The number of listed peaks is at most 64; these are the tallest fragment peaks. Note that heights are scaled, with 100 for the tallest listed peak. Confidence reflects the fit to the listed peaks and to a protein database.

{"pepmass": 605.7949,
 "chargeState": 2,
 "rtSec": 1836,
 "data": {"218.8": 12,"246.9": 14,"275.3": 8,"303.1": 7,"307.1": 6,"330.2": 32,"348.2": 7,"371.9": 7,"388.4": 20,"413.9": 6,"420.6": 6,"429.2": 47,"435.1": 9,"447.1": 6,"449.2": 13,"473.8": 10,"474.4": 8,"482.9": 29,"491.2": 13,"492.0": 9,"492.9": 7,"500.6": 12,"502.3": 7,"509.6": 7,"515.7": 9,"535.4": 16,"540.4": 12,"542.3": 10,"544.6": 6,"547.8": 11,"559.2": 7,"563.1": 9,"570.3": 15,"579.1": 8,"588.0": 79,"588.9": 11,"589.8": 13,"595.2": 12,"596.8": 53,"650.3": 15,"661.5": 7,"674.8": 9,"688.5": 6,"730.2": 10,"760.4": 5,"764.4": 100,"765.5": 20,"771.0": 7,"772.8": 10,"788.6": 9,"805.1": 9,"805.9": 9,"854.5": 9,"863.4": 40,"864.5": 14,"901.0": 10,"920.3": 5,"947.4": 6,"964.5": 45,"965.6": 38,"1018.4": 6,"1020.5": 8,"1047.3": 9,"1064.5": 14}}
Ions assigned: {"y2": 275.3, "y3": 388.4, "y4": 535.4, "y5": 650.3, "y6": 764.4, "y7": 863.4, "y8": 964.5, "y8^2": 482.9, "b2": 246.9, "b3": 348.2, "b4": 447.1, "b9": 1064.5, "y8-17": 947.4, "b3-18": 330.2, "b4-18": 429.2, "b9-17": 1047.3, "p-18^2": 596.8, "y6 iso1": 765.5, "y7 iso1": 864.5}
Best match: DMTVNDFIQK
Estimated confidence: 99%
Monoisotopic mass: 1209.5700 Da
Stretches of unproven order: D1-M2

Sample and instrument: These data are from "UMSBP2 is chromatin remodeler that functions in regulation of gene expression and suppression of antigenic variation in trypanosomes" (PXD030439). The sample comes from Trypanosoma brucei. Sample details: material: cell lysate; treatment: affinity pull-down with TbUMSBP2 bait; extract: high-salt eluate, SDS-PAGE gel band, tryptic digest. Protease used: trypsin. Spectra were acquired by CID fragmentation; the instrument was LTQ Orbitrap. Fragment masses are of low resolution, good to about 0.5 m/z.